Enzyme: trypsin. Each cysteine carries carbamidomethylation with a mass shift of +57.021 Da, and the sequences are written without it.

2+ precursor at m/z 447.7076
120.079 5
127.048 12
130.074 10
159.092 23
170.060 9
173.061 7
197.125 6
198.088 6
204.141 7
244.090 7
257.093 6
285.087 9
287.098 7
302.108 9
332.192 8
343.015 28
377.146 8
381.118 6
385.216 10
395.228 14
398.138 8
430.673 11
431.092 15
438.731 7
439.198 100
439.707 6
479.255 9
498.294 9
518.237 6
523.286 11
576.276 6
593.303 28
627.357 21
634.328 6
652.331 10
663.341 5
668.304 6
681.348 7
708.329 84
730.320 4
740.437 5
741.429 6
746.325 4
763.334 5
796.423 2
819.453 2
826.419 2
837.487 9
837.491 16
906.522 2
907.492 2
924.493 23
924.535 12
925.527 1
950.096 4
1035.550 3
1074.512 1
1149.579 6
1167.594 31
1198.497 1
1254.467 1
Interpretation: WDNFQGK
Match probability: 99%
Modified residues: none; Chemical formula: C41H55N11O12; Theoretical neutral mass: 893.4032 Da; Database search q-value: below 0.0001
Matched peaks:
mz,ion
332.192,y3
479.255,y4
593.303,y5
708.329,y6
576.276,y5-NH3
439.198,parent-NH3^2
377.146,int(DNF)
120.079,F immonium
159.092,W immonium